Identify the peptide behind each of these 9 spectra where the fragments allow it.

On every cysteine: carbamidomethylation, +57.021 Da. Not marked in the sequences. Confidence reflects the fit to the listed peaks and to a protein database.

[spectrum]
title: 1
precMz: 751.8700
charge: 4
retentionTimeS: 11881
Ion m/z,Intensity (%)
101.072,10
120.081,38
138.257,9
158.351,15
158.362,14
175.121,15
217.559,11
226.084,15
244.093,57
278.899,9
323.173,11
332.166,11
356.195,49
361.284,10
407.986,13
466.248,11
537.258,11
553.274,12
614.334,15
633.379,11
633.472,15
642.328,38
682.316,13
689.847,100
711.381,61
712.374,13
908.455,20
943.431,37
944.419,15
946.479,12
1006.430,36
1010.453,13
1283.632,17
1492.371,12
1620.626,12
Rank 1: ENVPEN(deam)SRPATGYPLPPQIFNESQYR - medium or ENVPENSRPATGYPLPPQIFNESQYR picked at isotope +1 - very low
Source protein: Adapter SH3BGRL (SH3BGRL, O75368) | Precursor neutral mass: 3003.451 Da
Explained peaks (top candidate):
689.847 → y11 2+
244.093 → b2
120.081 → F immonium
943.431 → y7
226.084 → b2-H2O
175.121 → y1
682.316 → y5
946.479 → y16-H2O 2+
553.274 → y4
323.173 → int(PPQ)
466.248 → y3
101.072 → Q immonium

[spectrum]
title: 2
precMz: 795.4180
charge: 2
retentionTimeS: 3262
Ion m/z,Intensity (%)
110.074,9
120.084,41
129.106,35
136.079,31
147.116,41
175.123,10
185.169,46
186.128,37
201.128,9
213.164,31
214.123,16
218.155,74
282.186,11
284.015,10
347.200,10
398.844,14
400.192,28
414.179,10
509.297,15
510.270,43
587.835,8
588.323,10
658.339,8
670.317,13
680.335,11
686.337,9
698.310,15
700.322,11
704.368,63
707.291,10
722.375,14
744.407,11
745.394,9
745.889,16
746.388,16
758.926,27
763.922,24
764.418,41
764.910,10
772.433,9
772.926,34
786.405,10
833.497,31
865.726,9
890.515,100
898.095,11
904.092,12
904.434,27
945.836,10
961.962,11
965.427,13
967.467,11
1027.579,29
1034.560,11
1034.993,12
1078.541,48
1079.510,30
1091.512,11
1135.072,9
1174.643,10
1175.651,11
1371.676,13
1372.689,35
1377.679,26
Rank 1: (carb)-VLCFHGPLLYEAK - fairly high
PTMs: carbamylation on the N-terminus | Calculated monoisotopic mass: 1588.8072 Da | Source protein: Mortality factor 4-like protein 1 (MORF4L1, Q9UBU8) | Precursor neutral mass: 1588.821 Da
Explained peaks:
890.515 → y8
218.155 → y2
510.270 → y4
147.116 → y1
120.084 → F immonium
129.106 → y1-H2O
1372.689 → b11
136.079 → Y immonium
833.497 → y7
1027.579 → y9
722.375 → b12 2+
700.322 → b5
967.467 → b8
1175.651 → y10 isotope
1174.643 → y10
347.200 → y3
786.405 → p-H2O 2+
110.074 → H immonium
201.128 → y2-NH3
587.835 → y10 2+

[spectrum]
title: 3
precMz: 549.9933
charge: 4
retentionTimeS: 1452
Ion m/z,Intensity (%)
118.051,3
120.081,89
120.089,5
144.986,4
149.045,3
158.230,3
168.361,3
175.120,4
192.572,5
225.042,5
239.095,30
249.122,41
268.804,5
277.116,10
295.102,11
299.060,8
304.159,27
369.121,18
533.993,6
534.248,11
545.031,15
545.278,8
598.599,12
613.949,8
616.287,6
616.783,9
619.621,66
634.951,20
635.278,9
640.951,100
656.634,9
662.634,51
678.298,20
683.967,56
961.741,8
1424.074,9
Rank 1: FEQERM(ox)EQERQEQEER - fairly high
PTMs: oxidation on M6 | Calculated monoisotopic mass: 2195.9502 Da | Source protein: Drebrin (DBN1, Q16643) | Precursor neutral mass: 2195.944 Da
Explained peaks:
640.951 → y14 3+
120.081 → F immonium
683.967 → y15 3+
249.122 → a2
304.159 → y2
534.248 → p-CH4SO 4+ isotope
277.116 → b2
533.993 → p-CH4SO 4+
616.287 → y9 2+
175.120 → y1

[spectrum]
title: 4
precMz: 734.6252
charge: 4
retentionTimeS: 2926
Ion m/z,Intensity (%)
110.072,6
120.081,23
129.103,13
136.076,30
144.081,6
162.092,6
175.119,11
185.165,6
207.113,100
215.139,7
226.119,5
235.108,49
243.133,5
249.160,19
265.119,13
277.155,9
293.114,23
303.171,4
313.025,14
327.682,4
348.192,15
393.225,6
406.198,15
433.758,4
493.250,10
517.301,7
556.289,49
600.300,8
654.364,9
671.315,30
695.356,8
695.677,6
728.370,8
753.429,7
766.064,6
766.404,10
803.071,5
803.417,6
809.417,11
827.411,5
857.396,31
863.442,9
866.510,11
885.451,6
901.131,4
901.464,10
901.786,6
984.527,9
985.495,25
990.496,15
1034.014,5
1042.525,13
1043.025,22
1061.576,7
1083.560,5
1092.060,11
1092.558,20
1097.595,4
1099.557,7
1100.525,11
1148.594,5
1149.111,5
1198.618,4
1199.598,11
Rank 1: SFLYEIVSNKRNGIDVDKWDYFAR - high
PTMs: none | Calculated monoisotopic mass: 2934.4664 Da | Source protein: Deoxynucleoside triphosphate triphosphohydrolase SAMHD1 (SAMHD1, Q9Y3Z3) | Precursor neutral mass: 2934.472 Da
Explained peaks:
207.113 → a2
235.108 → b2
556.289 → y4
857.396 → y6
136.076 → Y immonium
671.315 → y5
985.495 → y7
293.114 → int(YE)
120.081 → F immonium
1043.025 → y17 2+ isotope
1092.558 → y18 2+ isotope
249.160 → int(LY-CO)
406.198 → int(LYE)
348.192 → b3
990.496 → y16-NH3 2+
265.119 → int(YE-CO)
1042.525 → y17 2+
1199.598 → y9
175.119 → y1
1100.525 → y8
1092.060 → y18 2+
901.464 → y22 3+ isotope
766.404 → y19 3+ isotope
493.250 → y7 2+
277.155 → int(LY)
863.442 → y21 3+
728.370 → y18 3+
695.356 → y17 3+
600.300 → y9 2+
215.139 → int(EI-CO)
766.064 → y19 3+
393.225 → y3
1034.014 → y17-NH3 2+
243.133 → int(EI)
1083.560 → y18-NH3 2+
1148.594 → y19 2+
901.131 → y22 3+

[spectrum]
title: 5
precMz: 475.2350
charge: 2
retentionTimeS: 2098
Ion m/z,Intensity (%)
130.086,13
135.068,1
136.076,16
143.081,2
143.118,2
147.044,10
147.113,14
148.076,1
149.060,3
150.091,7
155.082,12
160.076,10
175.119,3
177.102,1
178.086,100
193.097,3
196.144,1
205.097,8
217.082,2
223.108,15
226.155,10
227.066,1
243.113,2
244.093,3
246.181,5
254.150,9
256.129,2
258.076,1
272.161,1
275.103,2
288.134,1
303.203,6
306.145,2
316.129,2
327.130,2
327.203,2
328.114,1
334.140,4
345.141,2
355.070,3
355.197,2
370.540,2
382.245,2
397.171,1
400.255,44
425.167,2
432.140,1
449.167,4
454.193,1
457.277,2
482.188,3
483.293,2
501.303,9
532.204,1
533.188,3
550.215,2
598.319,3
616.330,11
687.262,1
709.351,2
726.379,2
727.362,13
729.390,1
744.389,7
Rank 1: (ac)-YQDTPGVK - high
PTMs: acetylation on the N-terminus | Calculated monoisotopic mass: 948.4553 Da | Source protein: ATP-citrate synthase (ACLY, P53396) | Precursor neutral mass: 948.455 Da
Explained peaks:
178.086 → a1
400.255 → y4
136.076 → Y immonium
147.113 → y1
727.362 → y7-NH3
130.086 → y1-NH3
155.082 → int(PG)
616.330 → y6
254.150 → int(PGV)
501.303 → y5
744.389 → y7
303.203 → y3
246.181 → y2
449.167 → b3
334.140 → b2
244.093 → int(QD)
598.319 → y6-H2O
533.188 → b4-NH3
345.141 → int(QDT)
726.379 → y7-H2O
550.215 → b4
316.129 → b2-H2O
306.145 → a2
483.293 → y5-H2O
256.129 → int(TPG)
217.082 → int(DT)
355.197 → int(TPGV)
382.245 → y4-H2O
327.130 → int(QDT-H2O)
432.140 → b3-NH3
687.262 → b6-NH3
532.204 → b4-H2O

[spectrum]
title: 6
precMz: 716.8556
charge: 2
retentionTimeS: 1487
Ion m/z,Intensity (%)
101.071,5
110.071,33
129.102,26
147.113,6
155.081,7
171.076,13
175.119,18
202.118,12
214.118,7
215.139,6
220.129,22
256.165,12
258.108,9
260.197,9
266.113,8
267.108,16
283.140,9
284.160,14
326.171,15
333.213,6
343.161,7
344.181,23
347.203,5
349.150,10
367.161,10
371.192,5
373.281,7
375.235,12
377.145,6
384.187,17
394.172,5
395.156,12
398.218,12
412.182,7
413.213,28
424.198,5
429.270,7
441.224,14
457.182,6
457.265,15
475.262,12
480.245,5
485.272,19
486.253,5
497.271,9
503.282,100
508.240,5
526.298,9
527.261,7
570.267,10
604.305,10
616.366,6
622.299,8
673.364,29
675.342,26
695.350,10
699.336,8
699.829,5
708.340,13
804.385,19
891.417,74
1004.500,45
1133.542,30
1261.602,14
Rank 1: (carb)-KQELSEAEQATR - high
PTMs: carbamylation on the N-terminus | Calculated monoisotopic mass: 1431.6954 Da | Source protein: Complement C3 (C3, P01024) | Precursor neutral mass: 1431.697 Da
Explained peaks:
891.417 → y8
1004.500 → y9
1133.542 → y10
675.342 → y6
804.385 → y7
175.119 → y1
1261.602 → y11
708.340 → p-NH3 2+
475.262 → y4
604.305 → y5
570.267 → b10-H2O 2+
283.140 → b2-NH3
622.299 → y11-H2O 2+
412.182 → b3-NH3
371.192 → int(QEL)
347.203 → y3
101.071 → Q immonium

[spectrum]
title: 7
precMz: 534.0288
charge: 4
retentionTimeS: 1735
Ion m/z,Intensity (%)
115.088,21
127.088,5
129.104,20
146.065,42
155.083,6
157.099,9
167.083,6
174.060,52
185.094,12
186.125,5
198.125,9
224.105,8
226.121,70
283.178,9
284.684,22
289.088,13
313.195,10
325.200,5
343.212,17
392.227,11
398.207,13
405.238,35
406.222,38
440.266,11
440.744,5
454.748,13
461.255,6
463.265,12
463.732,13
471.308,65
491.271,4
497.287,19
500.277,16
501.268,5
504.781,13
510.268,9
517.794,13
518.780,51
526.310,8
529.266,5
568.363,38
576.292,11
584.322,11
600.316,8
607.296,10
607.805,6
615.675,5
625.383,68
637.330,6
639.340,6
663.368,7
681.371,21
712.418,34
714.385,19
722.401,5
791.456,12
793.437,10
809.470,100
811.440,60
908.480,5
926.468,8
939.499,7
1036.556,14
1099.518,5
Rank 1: (ac)-MDPGKDKEGVPQPSGPPARK - fairly high
PTMs: acetylation on the N-terminus | Calculated monoisotopic mass: 2132.0684 Da | Source protein: DNA excision repair protein ERCC-1 (ERCC1, P07992) | Precursor neutral mass: 2132.086 Da
Explained peaks:
809.470 → y8
226.121 → int(PQ)
625.383 → y6
471.308 → y4
174.060 → b1
146.065 → a1
568.363 → y5
405.238 → y8 2+
712.418 → y7
284.684 → y5 2+
129.104 → y1-H2O
517.794 → y10 2+
398.207 → int(DPGK)
289.088 → b2
791.456 → y8-H2O
185.094 → int(PS)
313.195 → y6 2+
198.125 → int(PQ-CO)
283.178 → int(PGK)
157.099 → int(GV)
155.083 → int(PG)
167.083 → int(PS-H2O)
127.088 → int(PG-CO)
186.125 → int(GK)
501.268 → int(KDKE)
1099.518 → b10
325.200 → int(PAR)
615.675 → y18 3+

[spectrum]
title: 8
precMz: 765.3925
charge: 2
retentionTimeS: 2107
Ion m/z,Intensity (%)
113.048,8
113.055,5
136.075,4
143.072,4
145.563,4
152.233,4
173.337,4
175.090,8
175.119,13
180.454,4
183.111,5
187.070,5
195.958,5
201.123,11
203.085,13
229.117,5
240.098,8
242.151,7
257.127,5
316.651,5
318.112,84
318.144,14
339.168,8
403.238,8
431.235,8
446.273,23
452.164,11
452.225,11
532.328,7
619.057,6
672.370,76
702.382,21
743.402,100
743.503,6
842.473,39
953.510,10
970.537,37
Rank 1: MADLQQVAPEATVR picked at isotope +1 - fairly high
PTMs: none | Calculated monoisotopic mass: 1527.7715 Da | Source protein: Divergent protein kinase domain 1B (DIPK1B, Q5VUD6) | Precursor neutral mass: 1528.770 Da (M+1 peak)
Explained peaks:
743.402 → y7
318.112 → b3
672.370 → y6
842.473 → y8
970.537 → y9
446.273 → y4
175.119 → y1
203.085 → b2
201.123 → int(TV)
953.510 → y9-NH3
175.090 → a2
242.151 → int(LQ)
257.127 → int(QQ)
183.111 → int(TV-H2O)
229.117 → int(DL)
187.070 → int(AD)

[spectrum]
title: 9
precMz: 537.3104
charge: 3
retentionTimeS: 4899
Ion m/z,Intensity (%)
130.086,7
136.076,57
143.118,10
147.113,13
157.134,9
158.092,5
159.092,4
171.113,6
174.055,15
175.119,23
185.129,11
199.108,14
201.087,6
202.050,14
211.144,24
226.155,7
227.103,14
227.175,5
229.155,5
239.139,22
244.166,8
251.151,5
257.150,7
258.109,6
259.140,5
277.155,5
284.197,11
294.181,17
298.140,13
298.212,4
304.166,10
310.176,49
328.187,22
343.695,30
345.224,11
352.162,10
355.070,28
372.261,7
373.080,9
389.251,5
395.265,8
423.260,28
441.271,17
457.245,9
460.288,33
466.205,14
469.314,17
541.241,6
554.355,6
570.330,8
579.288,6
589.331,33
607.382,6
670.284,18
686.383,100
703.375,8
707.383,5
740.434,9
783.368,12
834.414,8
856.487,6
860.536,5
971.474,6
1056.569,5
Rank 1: (ac)-TIAIIAEGIPEALTR - high
PTMs: acetylation on the N-terminus | Calculated monoisotopic mass: 1608.9087 Da | Source protein: ATP-citrate synthase (ACLY, P53396) | Precursor neutral mass: 1608.909 Da
Explained peaks:
686.383 → y6
310.176 → b3-H2O
460.288 → y4
589.331 → y5
343.695 → y6 2+
423.260 → b4-H2O
211.144 → int(IP)
175.119 → y1
239.139 → b2-H2O
328.187 → b3
441.271 → b4
199.108 → int(PE-CO)
227.103 → int(PE)
298.140 → int(PEA)
185.129 → int(IA)
143.118 → int(GI-CO)
157.134 → int(IA-CO)
257.150 → b2
171.113 → int(GI)
607.382 → b6-H2O
201.087 → int(AE)
258.109 → int(AEG)
856.487 → y8
554.355 → b5
229.155 → a2
158.092 → y1-NH3
259.140 → y2-NH3
1056.569 → y10
389.251 → y3
227.175 → int(II)
298.212 → int(IAI)

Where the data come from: Sample origin: Homo sapiens. The digesting enzyme was trypsin. For these spectra the fragmentation method was HCD.